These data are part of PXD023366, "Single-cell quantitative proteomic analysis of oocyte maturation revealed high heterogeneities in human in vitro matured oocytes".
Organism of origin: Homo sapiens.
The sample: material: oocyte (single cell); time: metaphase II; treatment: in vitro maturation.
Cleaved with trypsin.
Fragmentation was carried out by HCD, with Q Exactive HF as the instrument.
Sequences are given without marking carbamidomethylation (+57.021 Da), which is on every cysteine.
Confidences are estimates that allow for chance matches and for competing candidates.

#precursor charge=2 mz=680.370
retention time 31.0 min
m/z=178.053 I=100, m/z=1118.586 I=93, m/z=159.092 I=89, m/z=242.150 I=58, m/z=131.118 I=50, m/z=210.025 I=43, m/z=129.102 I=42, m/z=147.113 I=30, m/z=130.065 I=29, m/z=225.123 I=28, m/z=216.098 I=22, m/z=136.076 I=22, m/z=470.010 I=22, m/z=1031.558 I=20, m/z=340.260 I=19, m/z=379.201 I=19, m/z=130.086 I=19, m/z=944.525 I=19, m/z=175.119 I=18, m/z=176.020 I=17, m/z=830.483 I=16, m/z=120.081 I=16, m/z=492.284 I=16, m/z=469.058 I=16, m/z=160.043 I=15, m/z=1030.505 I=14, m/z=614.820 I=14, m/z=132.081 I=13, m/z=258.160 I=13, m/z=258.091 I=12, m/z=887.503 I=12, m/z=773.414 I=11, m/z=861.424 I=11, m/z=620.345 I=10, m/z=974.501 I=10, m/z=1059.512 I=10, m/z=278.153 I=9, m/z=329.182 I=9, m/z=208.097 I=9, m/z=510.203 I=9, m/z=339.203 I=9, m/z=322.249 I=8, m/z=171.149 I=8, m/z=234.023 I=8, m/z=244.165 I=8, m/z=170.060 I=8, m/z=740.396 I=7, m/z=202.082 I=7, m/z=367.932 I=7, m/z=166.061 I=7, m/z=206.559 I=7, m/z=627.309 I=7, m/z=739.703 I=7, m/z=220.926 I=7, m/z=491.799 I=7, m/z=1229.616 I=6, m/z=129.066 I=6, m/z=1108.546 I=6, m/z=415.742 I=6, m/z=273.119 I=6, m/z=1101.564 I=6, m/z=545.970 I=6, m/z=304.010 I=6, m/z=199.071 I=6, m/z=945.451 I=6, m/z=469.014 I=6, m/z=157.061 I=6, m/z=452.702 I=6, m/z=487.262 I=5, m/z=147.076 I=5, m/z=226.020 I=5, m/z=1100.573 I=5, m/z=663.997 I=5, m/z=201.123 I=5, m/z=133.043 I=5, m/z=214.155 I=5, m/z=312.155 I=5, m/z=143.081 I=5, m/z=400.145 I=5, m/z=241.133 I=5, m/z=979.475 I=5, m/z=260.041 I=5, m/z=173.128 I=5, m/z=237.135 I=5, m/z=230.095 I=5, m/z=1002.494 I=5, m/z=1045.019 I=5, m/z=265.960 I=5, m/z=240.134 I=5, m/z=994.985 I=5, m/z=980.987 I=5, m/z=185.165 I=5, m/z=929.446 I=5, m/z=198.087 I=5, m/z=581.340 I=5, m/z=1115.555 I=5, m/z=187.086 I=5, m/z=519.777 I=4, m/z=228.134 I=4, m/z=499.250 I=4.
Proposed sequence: IQSSGGPLQITMK
How sure: 99%
Alternative assignments: -
Mods: none; Calculated mass: 1358.7228 Da; Bonds covered: 11 of 12; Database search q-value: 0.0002; From protein: Phosphopantothenate--cysteine ligase (PPCS, Q9HAB8); Observed mass: 1358.725 Da; Residues the ladder does not order: I1-Q2
Fragment annotation:
y_11	1118.586
b_2	242.150
y_1-H2O	129.102
y_1	147.113
b_2-NH3	225.123
y_10	1031.558
y_3	379.201
y_1-NH3	130.086
y_9	944.525
y_7	830.483
y_4	492.284
y_12-H2O++	614.820
y_8	887.503
y_5	620.345
y_2	278.153
b_3	329.182
internal-PLQ	339.203
b_8	740.396
internal-SGG	202.082
b_7	627.309
y_12-NH3	1229.616
y_7++	415.742
y_11-NH3	1101.564
y_11-H2O	1100.573
a_2	214.155
b_3-NH3	312.155